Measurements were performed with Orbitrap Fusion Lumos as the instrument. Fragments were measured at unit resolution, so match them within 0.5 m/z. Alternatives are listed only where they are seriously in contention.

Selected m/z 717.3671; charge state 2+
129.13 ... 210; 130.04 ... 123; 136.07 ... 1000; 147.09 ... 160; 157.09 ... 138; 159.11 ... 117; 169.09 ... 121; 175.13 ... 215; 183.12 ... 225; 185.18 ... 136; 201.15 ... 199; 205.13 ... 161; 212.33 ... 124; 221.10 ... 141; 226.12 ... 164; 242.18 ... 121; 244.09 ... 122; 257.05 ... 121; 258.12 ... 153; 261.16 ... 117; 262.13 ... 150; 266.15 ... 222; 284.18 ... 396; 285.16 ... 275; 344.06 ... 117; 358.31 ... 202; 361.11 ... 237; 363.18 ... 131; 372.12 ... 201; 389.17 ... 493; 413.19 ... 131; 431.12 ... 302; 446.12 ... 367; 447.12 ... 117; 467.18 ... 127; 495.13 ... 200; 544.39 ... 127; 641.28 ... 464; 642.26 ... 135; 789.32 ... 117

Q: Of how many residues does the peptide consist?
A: It has 12 residues.

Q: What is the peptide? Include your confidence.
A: [Ammonia-loss]-QNYGVTFPIFHK
Confidence in the match: 99%

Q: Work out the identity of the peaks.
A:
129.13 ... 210 y1-H2O; 130.04 ... 123 unknown; 136.07 ... 1000 immonium Y; 147.09 ... 160 y1; 157.09 ... 138 unknown; 159.11 ... 117 unknown; 169.09 ... 121 unknown; 175.13 ... 215 unknown; 183.12 ... 225 unknown; 185.18 ... 136 unknown; 201.15 ... 199 unknown; 205.13 ... 161 unknown; 212.33 ... 124 unknown; 221.10 ... 141 unknown; 226.12 ... 164 b2; 242.18 ... 121 unknown; 244.09 ... 122 unknown; 257.05 ... 121 unknown; 258.12 ... 153 unknown; 261.16 ... 117 unknown; 262.13 ... 150 unknown; 266.15 ... 222 y2-H2O; 284.18 ... 396 y2; 285.16 ... 275 unknown; 344.06 ... 117 unknown; 358.31 ... 202 unknown; 361.11 ... 237 a3; 363.18 ... 131 unknown; 372.12 ... 201 b3-NH3; 389.17 ... 493 b3; 413.19 ... 131 y3-H2O; 431.12 ... 302 y3; 446.12 ... 367 b4; 447.12 ... 117 b4+i; 467.18 ... 127 unknown; 495.13 ... 200 unknown; 544.39 ... 127 y4; 641.28 ... 464 y5; 642.26 ... 135 y5+i; 789.32 ... 117 unknown

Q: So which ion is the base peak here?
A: The signal at m/z 136.07 is annotated immonium Y: the immonium ion of tyrosine.

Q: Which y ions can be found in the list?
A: y1, y2, y3, y4 and y5.

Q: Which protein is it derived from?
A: Probable glutathione peroxidase 8 (Gpx8, Q9D7B7), residues 128 to 139.